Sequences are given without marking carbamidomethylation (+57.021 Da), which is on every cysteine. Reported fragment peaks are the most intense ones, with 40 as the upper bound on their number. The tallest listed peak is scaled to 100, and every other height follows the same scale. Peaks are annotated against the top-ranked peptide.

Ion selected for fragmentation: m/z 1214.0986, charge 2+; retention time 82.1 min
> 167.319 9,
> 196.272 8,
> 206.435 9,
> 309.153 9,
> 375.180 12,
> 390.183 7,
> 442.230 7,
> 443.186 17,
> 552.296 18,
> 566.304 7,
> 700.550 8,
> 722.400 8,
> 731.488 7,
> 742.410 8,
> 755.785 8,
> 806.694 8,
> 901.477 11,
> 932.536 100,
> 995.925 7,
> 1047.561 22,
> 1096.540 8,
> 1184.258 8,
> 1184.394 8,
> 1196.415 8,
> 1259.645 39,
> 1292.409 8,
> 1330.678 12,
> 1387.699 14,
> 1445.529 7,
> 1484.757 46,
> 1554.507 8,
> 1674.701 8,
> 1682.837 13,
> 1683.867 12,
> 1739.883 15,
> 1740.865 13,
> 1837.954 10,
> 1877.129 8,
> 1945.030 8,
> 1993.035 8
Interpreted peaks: y4 = 552.296; y6 = 722.400; y8 = 932.536; y9 = 1047.561; y11 = 1259.645; y12 = 1330.678; y13 = 1387.699; y14 = 1484.757; y16 = 1682.837; y17 = 1739.883; b6-H2O = 443.186
Proposed peptide: GSSSAALNGPTPGAPDDPIGLFVMR
Est. probability: 0.90
Molecular formula: C105H167N29O35S
Mass error: -3.0 ppm
Explained intensity: 55%

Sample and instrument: The biological material was derived from Homo sapiens. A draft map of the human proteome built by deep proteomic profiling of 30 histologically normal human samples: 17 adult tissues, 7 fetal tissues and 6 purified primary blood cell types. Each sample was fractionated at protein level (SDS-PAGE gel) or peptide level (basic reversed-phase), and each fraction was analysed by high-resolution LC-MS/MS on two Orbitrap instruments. The sample: clinical group: histologically normal; time: adult; material: heart; extract: basic reversed-phase peptide fractionation; method: basic reversed-phase fractionation, LTQ Orbitrap Elite; fraction: 18. Proteolytic enzyme: trypsin. Fragmentation type: HCD.